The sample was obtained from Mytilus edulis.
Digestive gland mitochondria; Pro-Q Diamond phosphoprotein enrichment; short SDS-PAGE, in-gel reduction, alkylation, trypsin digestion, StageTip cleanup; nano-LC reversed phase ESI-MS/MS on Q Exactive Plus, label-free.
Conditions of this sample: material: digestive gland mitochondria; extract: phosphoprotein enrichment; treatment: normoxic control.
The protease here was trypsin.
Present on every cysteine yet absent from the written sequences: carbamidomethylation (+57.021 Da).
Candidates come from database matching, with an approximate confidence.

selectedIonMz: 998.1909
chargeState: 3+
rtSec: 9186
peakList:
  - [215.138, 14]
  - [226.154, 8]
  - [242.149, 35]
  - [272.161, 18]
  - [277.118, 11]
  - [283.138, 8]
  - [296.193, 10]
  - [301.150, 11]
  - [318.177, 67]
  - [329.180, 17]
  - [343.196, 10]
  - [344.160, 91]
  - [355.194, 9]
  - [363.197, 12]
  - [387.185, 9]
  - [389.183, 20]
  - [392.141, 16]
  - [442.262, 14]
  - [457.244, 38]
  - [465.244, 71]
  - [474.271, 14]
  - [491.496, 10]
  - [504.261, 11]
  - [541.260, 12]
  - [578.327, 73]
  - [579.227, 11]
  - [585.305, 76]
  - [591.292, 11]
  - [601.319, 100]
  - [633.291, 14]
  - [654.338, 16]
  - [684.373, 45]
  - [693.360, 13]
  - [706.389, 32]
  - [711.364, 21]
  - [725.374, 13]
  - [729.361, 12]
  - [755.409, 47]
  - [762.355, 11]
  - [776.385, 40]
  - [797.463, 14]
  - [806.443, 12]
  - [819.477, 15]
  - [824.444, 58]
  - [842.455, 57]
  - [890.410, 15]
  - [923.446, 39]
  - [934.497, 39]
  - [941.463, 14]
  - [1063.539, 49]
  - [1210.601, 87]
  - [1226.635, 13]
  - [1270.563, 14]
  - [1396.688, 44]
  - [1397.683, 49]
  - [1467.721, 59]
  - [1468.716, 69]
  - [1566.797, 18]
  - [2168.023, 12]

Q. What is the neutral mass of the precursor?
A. It is 2991.551 Da, since (m/z − 1.00728) × 3 gives that value.

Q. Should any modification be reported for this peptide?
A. Yes. On the peptide: oxidation on M12.

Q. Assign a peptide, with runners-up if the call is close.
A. VATGIDATLPVM[+15.9949]LQVAWFEDLQLFNGK
Certainty: 0.99

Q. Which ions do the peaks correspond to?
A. 318.18: y3; 465.24: y4; 578.33: y5; 706.39: y6; 819.48: y7; 934.50: y8; 1063.54: y9; 1210.60: y10; 1396.69: y11; 1467.72: y12; 1566.80: y13; 272.16: b3; 329.18: b4; 442.26: b5; 842.46: b9; 301.15: y3-NH3; 725.37: y12-H2O^2+; 711.36: b8-H2O; 824.44: b9-H2O; 215.14: int TL; 242.15: int LQ; 277.12: int FE; 343.20: int ATGI; 344.16: int PVM[+15.9949]; 387.19: int TGID; 389.18: int M[+15.9949]LQ; 392.14: int FED; 457.24: int LPVM[+15.9949]; 504.26: int VAWF; 585.31: int PVM[+15.9949]LQ; 684.37: int PVM[+15.9949]LQV; 1397.68: y11 M+1; 1468.72: y12 M+1